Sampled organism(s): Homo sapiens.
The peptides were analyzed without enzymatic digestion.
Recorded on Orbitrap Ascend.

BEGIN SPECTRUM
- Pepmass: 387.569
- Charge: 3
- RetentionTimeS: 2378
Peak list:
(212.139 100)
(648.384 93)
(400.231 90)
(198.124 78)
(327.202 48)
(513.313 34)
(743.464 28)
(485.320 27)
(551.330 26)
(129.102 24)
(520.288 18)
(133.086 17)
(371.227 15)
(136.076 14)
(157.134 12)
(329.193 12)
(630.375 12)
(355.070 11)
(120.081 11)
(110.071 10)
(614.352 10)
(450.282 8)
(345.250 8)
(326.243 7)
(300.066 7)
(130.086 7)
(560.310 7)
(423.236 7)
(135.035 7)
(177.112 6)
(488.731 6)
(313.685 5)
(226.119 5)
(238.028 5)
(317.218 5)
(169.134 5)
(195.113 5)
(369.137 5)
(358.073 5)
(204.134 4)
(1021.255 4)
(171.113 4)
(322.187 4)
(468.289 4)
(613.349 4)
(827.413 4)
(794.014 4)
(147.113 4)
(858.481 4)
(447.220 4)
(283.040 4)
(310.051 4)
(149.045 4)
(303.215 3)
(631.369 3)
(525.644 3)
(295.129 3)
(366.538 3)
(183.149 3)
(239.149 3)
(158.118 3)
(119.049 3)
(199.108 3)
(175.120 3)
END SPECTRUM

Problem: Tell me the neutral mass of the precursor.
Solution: Neutral mass = 3 × (m/z − 1.00728) = 1159.685 Da.

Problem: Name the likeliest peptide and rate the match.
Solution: RTAALPTFRK
Confidence in the match: 99%
Lower-ranked matches: none

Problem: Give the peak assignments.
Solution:
m/z 648.384: y5
m/z 400.231: b4
m/z 513.313: b5
m/z 485.320: a5
m/z 551.330: y4
m/z 129.102: y1-H2O
m/z 329.193: b3
m/z 630.375: y5-H2O
m/z 120.081: immonium F
m/z 450.282: y3
m/z 130.086: y1-NH3
m/z 147.113: y1
m/z 858.481: b8
m/z 303.215: y2

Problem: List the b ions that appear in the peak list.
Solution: b3, b4, b5 and b8.

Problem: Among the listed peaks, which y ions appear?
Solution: y1, y2, y3, y4 and y5.

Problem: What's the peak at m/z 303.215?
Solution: mz=303.215; ion=y2; description=the last 2 residues (RK), charge 1+

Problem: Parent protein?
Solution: Cell cycle control protein 50A (TMEM30A, Q9NV96), residues 262 to 271 (not unique: other genes encoding it, 1).